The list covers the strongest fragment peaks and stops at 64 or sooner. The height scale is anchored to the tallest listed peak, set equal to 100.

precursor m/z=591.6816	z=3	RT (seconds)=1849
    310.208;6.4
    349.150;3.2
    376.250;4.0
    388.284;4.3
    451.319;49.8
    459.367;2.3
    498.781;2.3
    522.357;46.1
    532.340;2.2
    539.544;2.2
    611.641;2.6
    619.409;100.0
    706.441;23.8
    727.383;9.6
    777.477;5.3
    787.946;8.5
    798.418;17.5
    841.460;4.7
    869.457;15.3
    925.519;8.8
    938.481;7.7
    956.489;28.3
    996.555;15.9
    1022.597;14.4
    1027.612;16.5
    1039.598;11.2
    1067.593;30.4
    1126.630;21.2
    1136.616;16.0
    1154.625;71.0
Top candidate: VVGGSLRGAQAASPAK[+304.2071]
Confidence in the match: 90%
Lower-ranked matches: none found
Modified residues: a TMTpro tag on K16; Elemental formula: C70[13C]7H134N22[15N]2O23; Theoretical neutral mass: 1772.0229 Da; Precursor error: +0.0 ppm; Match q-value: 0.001; Protein match: Tyrosine-protein phosphatase non-receptor type 1 (PTPN1, P18031); Position in protein: 374-389; Protein's organism: Homo sapiens; Observed mass: 1772.023 Da; Residues whose order the peaks leave open: G3-Q10
Peak assignments:
mz,ion
619.41,y3
1154.63,b13
451.32,y1
522.36,y2
1067.59,b12
706.44,y4
1126.63,a13
1136.62,b13-H2O
996.56,b11
1039.60,a12
925.52,b10
787.95,y14++
310.21,y3++
777.48,y5
498.78,b11++

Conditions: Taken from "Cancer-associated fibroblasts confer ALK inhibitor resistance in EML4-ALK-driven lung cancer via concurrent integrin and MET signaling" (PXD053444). Origin (species): Homo sapiens. Protein cleavage by trypsin. Which instrument? Q Exactive.